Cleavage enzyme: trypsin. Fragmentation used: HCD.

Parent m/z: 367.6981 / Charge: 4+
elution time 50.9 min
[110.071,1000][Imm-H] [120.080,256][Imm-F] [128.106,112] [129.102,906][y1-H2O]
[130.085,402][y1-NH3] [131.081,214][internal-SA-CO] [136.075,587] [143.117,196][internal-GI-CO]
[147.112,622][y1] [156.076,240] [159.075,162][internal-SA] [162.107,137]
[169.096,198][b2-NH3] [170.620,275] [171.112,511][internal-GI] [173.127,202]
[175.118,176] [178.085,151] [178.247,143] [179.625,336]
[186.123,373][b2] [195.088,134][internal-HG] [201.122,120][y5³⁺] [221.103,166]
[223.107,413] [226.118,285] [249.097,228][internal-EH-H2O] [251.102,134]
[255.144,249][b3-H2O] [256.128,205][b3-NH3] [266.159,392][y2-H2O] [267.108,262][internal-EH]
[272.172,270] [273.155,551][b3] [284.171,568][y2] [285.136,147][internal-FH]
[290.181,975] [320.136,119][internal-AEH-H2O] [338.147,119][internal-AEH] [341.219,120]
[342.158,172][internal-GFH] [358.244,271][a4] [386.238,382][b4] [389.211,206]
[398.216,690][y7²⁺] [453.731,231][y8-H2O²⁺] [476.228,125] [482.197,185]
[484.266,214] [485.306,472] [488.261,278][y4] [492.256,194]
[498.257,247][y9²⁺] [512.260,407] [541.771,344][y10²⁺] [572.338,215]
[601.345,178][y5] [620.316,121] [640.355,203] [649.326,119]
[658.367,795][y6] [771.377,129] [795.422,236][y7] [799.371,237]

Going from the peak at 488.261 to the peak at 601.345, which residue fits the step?
Here the gap is 113.084, a match for leucine or isoleucine (L/I) with its residue mass of 113.084.

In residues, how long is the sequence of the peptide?
14 amino acid residues.

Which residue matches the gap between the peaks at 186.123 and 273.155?
The observed gap, 87.032, agrees with the residue mass of serine (S), 87.032.

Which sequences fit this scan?
KGSISAEHGIGFHK (99%)

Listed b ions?
b2, b3 and b4.

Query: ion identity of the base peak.
m/z 110.071 corresponds to Imm-H, i.e. the immonium ion of histidine.